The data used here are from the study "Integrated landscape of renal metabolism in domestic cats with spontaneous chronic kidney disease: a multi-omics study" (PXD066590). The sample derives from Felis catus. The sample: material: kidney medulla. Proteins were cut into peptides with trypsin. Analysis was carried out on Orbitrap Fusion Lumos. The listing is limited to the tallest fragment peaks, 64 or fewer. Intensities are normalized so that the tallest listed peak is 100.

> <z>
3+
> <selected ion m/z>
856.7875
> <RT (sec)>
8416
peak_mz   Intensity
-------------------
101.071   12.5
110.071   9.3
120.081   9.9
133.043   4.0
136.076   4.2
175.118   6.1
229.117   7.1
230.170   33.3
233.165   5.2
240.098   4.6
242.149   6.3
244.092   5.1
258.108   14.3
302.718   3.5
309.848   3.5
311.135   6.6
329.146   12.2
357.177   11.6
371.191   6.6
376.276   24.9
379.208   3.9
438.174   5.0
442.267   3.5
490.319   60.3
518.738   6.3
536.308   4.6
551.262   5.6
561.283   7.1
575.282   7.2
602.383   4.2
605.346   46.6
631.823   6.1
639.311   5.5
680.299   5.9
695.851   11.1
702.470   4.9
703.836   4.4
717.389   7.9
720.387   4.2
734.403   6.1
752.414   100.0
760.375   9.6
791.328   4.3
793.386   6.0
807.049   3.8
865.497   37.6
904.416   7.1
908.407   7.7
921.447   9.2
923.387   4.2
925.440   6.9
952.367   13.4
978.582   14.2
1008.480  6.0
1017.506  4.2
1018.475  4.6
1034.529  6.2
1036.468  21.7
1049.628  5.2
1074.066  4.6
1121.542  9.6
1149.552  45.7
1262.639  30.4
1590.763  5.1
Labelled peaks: 376.276 is y1, 490.319 is y2, 605.346 is y3, 752.414 is y4, 865.497 is y5, 978.582 is y6, 1049.628 is y7, 229.117 is b2, 357.177 is b3, 908.407 is b8, 1036.468 is b9, 518.738 is b9^2+, 1149.552 is b10, 575.282 is b10^2+, 1262.639 is b11, 631.823 is b11^2+, 695.851 is b12^2+, 760.375 is b13^2+, 1590.763 is b14, 734.403 is y4-H2O, 1008.480 is a9, 240.098 is QE-H2O internal, 242.149 is QL internal, 244.092 is DQ internal, 258.108 is QE internal, 311.135 is QEA-H2O internal, 329.146 is QEA internal, 371.191 is QLE internal, 379.208 is HQL internal, 438.174 is GDHQ internal, 101.071 is immonium Q, 110.071 is immonium H, 120.081 is immonium F, 230.170 is tag ion
Peptide candidates:
1. IDQLEGDHQLIQEALIFDNK[TMT6plex] | high
Modifications: a TMT 6/10/11-plex tag on K20
Chemical formula: C111[13C]4H183N28[15N]O37
Calculated monoisotopic mass: 2567.3434 Da
Precursor error: -1.1 ppm
Intensity explained: 78%
Bonds covered: 14 of 19
From protein: Actinin alpha 1 (ACTN1, A0ABI8ADT8)
Protein positions: 694-713
Neutral mass: 2567.341 Da